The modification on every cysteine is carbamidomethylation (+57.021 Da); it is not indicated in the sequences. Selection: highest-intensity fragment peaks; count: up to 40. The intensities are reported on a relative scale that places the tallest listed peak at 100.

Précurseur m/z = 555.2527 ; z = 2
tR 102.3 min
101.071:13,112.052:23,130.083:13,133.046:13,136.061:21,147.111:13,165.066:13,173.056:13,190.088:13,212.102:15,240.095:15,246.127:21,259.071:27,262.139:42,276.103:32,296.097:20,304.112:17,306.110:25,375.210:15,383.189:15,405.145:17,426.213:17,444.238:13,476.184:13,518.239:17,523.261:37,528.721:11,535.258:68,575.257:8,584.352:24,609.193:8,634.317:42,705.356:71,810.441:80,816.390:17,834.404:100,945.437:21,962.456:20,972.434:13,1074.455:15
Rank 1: M(ox)QEAVCIDK
Confidence: 99%
Modifications: oxidation on M1
Theoretical neutral mass: 1108.4893 Da
Mass error: +1.4 ppm
Explained intensity: 52%
Cleavages seen: 7 of 8
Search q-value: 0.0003
Observed mass: 1108.491 Da
Termini: one end was not made by the enzyme
Peaks accounted for: [(834.404, "y7"), (705.356, "y6"), (535.258, "y4"), (634.317, "y5"), (262.139, "y2"), (276.103, "b2"), (259.071, "b2-NH3"), (945.437, "y8-NH3"), (962.456, "y8"), (405.145, "b3"), (816.390, "y7-H2O"), (212.102, "b2-CH4SO"), (476.184, "b4"), (101.071, "imm. Q"), (147.111, "y1"), (575.257, "b5")]

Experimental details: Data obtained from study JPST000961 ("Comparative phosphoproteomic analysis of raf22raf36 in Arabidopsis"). The sample analysed here came from Arabidopsis thaliana. The digestion used trypsin. Tandem mass spectra were obtained on TripleTOF 5600.